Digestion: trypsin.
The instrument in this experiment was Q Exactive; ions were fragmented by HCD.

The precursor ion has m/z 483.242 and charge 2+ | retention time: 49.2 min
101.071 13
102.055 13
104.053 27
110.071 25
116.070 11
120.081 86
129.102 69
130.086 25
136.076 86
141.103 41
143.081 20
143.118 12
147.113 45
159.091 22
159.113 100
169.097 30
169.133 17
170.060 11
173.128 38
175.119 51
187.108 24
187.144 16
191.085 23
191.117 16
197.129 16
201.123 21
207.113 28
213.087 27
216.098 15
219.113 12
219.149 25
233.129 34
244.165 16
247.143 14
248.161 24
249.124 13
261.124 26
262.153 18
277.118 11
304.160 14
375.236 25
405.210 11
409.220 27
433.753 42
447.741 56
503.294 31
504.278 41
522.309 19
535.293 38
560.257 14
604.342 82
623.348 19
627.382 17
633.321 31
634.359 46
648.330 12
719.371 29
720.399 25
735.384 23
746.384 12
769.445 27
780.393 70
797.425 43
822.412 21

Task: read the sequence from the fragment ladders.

For the precursor at m/z 483.242 in charge state 2+, the neutral mass is 964.469 Da.

y series, read from the C-terminus, starting from water plus a proton (19.018):
y1 175.119: +156.101 = R
y3 375.236: +200.117 = a gap, perhaps L/I + S, or T + V
y4 503.294: +128.058 = Q
y5 604.342: +101.048 = T
y6 735.384: +131.042 = M
y7 822.412: +87.028 = S
From the end of the y ladder to the whole peptide (MH+): 143.06 = T with the terminal +42.01

Sequence with mass gaps: [+42.0106]-TSMTQ<200.117>R.

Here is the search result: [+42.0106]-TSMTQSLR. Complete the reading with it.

SL weighs 200.116, for the gap of 200.117.
The peptide's calculated mass is 964.465 Da.

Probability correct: 99%
Explained peaks: {"604.342": "y5", "175.119": "y1", "503.294": "y4", "213.087": "b2-H2O", "104.053": "immonium M", "375.236": "y3", "735.384": "y6", "822.412": "y7", "101.071": "immonium Q", "116.070": "a1"}